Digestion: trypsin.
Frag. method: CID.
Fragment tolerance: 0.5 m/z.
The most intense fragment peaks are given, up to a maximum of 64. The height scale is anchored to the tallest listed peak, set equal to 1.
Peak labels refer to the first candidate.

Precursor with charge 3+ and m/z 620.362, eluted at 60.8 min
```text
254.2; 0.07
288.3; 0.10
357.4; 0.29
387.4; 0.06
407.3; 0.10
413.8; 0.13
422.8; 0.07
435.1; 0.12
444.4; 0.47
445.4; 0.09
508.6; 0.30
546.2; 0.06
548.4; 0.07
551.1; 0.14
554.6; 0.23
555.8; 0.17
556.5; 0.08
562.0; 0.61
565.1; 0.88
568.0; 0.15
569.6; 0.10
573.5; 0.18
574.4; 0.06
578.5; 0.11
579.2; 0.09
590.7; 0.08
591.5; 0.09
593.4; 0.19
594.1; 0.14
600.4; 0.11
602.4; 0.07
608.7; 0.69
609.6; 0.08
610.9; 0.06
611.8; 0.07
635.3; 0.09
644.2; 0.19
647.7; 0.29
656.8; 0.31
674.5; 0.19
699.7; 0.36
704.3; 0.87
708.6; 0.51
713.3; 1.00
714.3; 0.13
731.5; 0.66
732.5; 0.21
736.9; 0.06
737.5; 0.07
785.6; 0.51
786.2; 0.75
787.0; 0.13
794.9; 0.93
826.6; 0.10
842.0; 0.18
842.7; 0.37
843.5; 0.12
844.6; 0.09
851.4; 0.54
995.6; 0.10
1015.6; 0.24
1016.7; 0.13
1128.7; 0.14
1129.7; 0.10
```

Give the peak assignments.
288.3: y2+; 387.4: y3+; 444.4: y4+; 573.5: y5+; 674.5: y6+; 731.5: y7+; 422.8: y8++; 578.5: y11++; 656.8: y12++; 713.3: y13++; 794.9: y14++; 851.4: y15++; 568.0: y15+++; 548.4: b5+; 1015.6: b9+; 508.6: b9++; 1128.7: b10+; 565.1: b10++; 593.4: b11++; 644.2: b12++; 708.6: b13++; 736.9: b14++; 413.8: y8-H2O++; 569.6: y11-H2O++; 254.2: b3-H2O+; 407.3: a4+; 445.4: y4+ isotope; 574.4: y5+ isotope; 732.5: y7+ isotope; 1016.7: b9+ isotope; 1129.7: b10+ isotope

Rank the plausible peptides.
ASLYIRPTLIGTEGVLR
Estimated probability: 99%

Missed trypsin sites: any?
No, none.

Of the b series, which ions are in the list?
b5, b9, b10, b11, b12, b13 and b14.

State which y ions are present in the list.
y2, y3, y4, y5, y6, y7, y8, y11, y12, y13, y14 and y15.